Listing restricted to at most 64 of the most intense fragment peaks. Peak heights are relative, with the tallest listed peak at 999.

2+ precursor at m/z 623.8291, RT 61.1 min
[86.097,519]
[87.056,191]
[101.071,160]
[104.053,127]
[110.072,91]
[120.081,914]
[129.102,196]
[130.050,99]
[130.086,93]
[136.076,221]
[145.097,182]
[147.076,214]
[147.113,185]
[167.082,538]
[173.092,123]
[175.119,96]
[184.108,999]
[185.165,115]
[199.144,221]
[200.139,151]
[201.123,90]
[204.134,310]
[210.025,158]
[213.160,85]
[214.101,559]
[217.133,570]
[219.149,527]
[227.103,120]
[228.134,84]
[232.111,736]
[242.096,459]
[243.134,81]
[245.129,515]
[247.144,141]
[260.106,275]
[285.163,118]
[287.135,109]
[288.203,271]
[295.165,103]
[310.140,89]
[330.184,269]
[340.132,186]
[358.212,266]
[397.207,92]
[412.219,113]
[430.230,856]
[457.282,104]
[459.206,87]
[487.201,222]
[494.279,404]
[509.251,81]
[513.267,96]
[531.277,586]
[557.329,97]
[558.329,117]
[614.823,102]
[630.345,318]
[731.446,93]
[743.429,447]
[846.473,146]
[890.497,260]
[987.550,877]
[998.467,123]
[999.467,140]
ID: QMPFLVTPEGK (0.70); alternatively QMPFIVTPEGK (0.25)
These differ only by I and L, which have the same mass.
Precursor neutral mass: 1245.644 Da
Marked peaks for the first candidate:
imm L/I: 86.10
a1: 101.07
imm M: 104.05
imm F: 120.08
y1-H2O: 129.10
y1-NH3: 130.09
y1: 147.11
internal LV-CO: 185.17
internal VT: 201.12
y2: 204.13
internal LV: 213.16
internal PF-CO: 217.13
internal PE: 227.10
a2: 232.11
b2-H2O: 242.10
internal PF: 245.13
b2: 260.11
b3-NH3: 340.13
internal PFL: 358.21
y4-H2O: 412.22
y4: 430.23
internal PFLV: 457.28
b4-NH3: 487.20
y9(2+): 494.28
y5-H2O: 513.27
y5: 531.28
internal PFLVT: 558.33
parent-H2O(2+): 614.82
y6: 630.35
y7: 743.43
y8: 890.50
y9: 987.55

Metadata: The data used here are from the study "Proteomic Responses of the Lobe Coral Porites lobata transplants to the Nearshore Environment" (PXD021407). The sample derives from Porites lobata. The sample: material: coral fragment; extract: host S9 post-mitochondrial protein fraction, tryptic digest. The protein sample was treated with trypsin for digestion. Tandem mass spectra were obtained on Q Exactive by means of HCD fragmentation.